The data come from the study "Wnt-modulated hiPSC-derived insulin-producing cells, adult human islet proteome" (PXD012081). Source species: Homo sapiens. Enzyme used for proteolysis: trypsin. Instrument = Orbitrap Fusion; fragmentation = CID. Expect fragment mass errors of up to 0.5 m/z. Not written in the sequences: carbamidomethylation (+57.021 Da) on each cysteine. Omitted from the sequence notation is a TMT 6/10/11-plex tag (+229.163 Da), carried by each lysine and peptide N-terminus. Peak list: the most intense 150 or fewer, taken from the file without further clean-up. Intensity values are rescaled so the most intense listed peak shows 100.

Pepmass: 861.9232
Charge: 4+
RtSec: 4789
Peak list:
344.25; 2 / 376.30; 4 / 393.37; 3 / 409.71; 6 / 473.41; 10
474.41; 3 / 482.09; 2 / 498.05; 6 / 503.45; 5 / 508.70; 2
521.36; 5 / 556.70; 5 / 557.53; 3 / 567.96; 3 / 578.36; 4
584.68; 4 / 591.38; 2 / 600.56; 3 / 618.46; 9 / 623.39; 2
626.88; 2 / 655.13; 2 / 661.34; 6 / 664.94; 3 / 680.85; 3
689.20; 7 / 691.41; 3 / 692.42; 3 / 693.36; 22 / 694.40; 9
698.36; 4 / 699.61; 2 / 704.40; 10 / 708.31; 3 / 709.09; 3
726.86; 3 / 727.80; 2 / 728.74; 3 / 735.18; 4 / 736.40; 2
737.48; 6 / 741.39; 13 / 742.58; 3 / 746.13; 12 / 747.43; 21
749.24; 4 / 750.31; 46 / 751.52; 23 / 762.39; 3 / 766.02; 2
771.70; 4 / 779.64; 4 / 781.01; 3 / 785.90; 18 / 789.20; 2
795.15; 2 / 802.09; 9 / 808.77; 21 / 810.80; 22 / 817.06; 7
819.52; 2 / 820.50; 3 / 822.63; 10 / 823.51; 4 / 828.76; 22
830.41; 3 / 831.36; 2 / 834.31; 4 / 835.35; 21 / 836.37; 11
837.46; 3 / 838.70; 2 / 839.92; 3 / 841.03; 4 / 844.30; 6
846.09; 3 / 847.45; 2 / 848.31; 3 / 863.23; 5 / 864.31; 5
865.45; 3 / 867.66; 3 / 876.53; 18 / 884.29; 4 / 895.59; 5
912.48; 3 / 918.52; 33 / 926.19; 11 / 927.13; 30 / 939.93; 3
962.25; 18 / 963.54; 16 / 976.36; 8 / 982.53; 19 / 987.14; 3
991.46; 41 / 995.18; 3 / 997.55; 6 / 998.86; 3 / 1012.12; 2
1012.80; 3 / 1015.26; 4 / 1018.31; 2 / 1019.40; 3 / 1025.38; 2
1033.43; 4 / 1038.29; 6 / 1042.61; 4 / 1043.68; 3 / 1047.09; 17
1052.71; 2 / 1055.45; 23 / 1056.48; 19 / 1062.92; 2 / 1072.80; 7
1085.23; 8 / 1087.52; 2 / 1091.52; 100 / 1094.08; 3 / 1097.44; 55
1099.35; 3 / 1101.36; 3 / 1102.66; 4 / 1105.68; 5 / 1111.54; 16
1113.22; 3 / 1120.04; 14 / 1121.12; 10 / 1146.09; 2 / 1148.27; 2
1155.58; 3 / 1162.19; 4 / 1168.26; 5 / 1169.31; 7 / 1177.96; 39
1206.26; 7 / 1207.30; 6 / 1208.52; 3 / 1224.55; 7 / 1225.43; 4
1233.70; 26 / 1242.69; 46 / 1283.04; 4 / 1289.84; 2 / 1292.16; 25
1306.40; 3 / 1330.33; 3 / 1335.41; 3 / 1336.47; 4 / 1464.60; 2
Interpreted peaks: b2 at 521.36 | b3 at 578.36 | b4 at 693.36 | b4 13C at 694.40 | y8 2+ at 746.13 | b5 at 750.31 | a6 at 835.35 | y19 3+ at 918.52 | b7 at 962.25 | y12 2+ at 991.46 | y13 2+ at 1055.45 | b8 at 1091.52 | y14 2+ at 1120.04 | y15 2+ at 1177.96 | b11 at 1464.60
Possible peptides:
- YQGDGIVEDEEETMENNEEKKDR - very high, 99%
PTMs: only the fixed ones; Elemental formula: C135[13C]12H233N34[15N]3O55S; Theoretical neutral mass: 3443.6607 Da; Precursor mass error: +0.9 ppm; Bonds covered: 10 of 22; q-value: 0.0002; Protein match: Bcl-2-associated transcription factor 1 (BCLAF1, Q9NYF8); Protein's organism: Homo sapiens; Measured neutral mass: 3443.664 Da; Order not shown by the fragments: Y1-Q2, I6-V7, E12-E15, N16-R23